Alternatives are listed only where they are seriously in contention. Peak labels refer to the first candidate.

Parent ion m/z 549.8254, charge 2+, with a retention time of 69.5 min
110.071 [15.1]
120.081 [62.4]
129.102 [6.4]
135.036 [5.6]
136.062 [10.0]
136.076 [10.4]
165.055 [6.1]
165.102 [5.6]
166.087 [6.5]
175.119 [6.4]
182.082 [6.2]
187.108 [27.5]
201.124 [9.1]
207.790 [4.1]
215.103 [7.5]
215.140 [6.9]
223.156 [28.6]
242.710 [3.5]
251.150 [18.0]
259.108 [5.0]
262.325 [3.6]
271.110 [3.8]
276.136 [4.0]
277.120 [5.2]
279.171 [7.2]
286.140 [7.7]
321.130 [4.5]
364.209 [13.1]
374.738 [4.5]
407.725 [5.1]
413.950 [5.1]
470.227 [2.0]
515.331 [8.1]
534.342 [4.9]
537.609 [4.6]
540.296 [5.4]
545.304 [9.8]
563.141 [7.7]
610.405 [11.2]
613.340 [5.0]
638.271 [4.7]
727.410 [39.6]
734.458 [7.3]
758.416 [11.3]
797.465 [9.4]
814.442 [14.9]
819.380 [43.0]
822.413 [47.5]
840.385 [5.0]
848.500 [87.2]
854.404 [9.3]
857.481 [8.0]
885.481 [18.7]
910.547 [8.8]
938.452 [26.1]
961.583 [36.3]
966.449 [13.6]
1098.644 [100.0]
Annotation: 175.119: y1 +R; 534.342: y4 +FVL; 734.458: y6 +TV; 848.500: y7 +N; 961.583: y8 +I; 251.150: b2 +HI; 223.156: a2; 1098.644: parent; 110.071: Imm-H; 120.081: Imm-F
Candidate peptides:
  HINTVFVLR	0.99
Formula: C51H83N15O12
Mass error: +1.5 ppm
Matched intensity: 42%
Bond coverage: 5 of 8
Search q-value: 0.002
From protein: Guanylate cyclase soluble subunit beta-1 (GUCY1B1, Q02153)
Position in protein: 271-279
Taxon: Homo sapiens
Order not fixed by the main ion series: T4-V5, F6-L8

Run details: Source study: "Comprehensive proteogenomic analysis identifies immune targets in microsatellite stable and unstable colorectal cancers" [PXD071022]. The sample is from Homo sapiens. Sample conditions: material: primary tumor tissue (colon); clinical group: colorectal adenocarcinoma; extract: HLA class I peptides (W6/32 immunoprecipitation). These peptides were analyzed without prior protease digestion. Which instrument? Orbitrap Ascend.